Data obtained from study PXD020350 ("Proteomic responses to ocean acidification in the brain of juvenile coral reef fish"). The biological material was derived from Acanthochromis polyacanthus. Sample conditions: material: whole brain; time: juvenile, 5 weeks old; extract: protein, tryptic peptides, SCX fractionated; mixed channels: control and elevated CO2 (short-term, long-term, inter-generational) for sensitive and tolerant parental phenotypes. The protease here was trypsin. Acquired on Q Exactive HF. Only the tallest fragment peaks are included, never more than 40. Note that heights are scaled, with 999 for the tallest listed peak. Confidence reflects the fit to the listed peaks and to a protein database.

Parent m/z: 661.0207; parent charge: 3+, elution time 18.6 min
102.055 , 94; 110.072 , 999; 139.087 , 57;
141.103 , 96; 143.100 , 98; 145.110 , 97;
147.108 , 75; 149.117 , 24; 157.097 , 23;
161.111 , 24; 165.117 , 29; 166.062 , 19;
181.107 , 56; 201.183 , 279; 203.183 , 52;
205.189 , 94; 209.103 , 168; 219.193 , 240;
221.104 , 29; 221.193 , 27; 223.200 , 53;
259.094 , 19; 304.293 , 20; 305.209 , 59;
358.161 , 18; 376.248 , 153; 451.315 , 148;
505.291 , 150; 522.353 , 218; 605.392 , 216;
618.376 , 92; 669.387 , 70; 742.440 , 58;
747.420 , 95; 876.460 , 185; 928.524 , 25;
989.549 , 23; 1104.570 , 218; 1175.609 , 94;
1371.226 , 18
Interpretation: [iTRAQ8plex]-AELEELDAHM[Oxidation]AK[iTRAQ8plex] (99%)
Formula: C71[13C]14H141N21[15N]2O28S
Share of listed intensity explained: 68%
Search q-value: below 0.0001
Order not shown by the fragments: none
Ions assigned:
| m/z | ion |
|---|---|
| 102.055 | imm. E |
| 110.072 | imm. H |
| 181.107 | AH-CO internal |
| 209.103 | AH internal |
| 259.094 | EE internal |
| 305.209 | intact tag |
| 358.161 | ELD internal |
| 376.248 | b1 |
| 451.315 | y1 |
| 505.291 | b2 |
| 522.353 | y2 |
| 605.392 | y3-CH4SO |
| 618.376 | b3 |
| 669.387 | y3 |
| 747.420 | b4 |
| 876.460 | b5 |
| 989.549 | b6 |
| 1104.570 | b7 |
| 1175.609 | b8 |